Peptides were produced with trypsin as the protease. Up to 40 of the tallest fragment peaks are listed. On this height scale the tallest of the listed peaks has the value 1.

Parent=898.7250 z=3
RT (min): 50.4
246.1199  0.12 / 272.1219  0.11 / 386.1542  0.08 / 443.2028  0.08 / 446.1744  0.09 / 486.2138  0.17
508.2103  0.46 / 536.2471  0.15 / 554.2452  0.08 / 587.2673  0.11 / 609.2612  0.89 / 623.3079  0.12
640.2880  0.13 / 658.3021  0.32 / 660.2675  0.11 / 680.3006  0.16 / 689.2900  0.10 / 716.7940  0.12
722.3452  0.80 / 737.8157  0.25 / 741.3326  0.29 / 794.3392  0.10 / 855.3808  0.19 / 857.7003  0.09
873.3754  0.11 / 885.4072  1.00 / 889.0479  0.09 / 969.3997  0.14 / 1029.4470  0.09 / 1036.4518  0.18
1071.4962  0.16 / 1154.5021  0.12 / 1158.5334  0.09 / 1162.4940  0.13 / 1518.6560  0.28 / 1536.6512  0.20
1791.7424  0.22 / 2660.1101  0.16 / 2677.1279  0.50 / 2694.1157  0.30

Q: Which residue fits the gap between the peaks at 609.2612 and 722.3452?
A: The gap equals 113.0840 and corresponds to leucine or isoleucine (L/I), which has a residue mass of 113.0841.

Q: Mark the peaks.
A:
y(4) 508.2103
y(5) +T 609.2612
y(6) +I 722.3452
y(7) +Y 885.4072
y(7)++ 443.2028
y(8) +W 1071.4962
y(8)++ 536.2471
y(9) +S 1158.5334
y(12)++ +GGS 680.3006
y(14)++ +NN 794.3392
y(21)++ 1162.4940
b(3) +VDG 272.1219
b(5) +VD 486.2138
b(6) +T 587.2673
b(7) +A 658.3021
b(9) +TN 873.3754
b(10) +Y 1036.4518
b(16) 1536.6512
b(7)-H2O 640.2880
b(8)-H2O 741.3326
b(9)-H2O 855.3808
b(16)-H2O 1518.6560
b(18)-H2O 1791.7424

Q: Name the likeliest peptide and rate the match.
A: VDGVDTATNYANNGGSSWYITSNC(cam)K 99%

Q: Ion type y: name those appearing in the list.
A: y4, y5, y6, y7, y8, y9, y12, y14 and y21.

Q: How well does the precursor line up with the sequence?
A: Theoretical m/z 898.7294; mass error -4.9 ppm.